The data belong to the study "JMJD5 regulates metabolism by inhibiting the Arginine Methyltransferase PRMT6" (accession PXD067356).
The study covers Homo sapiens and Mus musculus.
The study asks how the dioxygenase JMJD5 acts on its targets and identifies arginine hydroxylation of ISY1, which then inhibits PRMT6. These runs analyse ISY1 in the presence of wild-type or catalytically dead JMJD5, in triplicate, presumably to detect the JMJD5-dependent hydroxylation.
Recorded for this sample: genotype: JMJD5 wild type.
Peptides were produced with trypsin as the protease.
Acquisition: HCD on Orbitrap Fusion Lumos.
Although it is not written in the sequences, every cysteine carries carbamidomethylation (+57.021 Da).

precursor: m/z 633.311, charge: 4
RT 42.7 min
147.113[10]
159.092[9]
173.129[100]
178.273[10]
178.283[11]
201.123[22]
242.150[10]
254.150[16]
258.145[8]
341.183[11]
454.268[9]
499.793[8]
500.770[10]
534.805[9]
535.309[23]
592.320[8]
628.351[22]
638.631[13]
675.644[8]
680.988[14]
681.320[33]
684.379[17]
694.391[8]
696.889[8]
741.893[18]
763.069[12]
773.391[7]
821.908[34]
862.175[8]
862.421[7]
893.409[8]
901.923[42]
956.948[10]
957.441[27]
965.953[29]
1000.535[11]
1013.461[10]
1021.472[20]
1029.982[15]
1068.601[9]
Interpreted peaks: 147.113 y1 | 1068.601 y8 | 534.805 y8 2+ | 592.320 y9 2+ | 684.379 y11 2+ | 741.893 y12 2+ | 821.908 y13 2+ | 901.923 y14 2+ | 965.953 y15 2+ | 1029.982 y16 2+ | 201.123 b2 | 258.145 b3 | 893.409 y14-NH3 2+ | 956.948 y15-H2O 2+ | 957.441 y15-NH3 2+ | 1021.472 y16-NH3 2+ | 341.183 b4-H2O | 454.268 b5-H2O | 173.129 a2 | 242.150 int(IQ)
Ranked matches:
- SLGTIQQCCDAIDHLCRIIEK [99%]
Modified residues: only the fixed ones; Intensity explained: 62%; Bond coverage: 11 of 20; Protein match: DNA-dependent protein kinase catalytic subunit (PRKDC, P78527); Organism: Homo sapiens; Precursor neutral mass: 2529.215 Da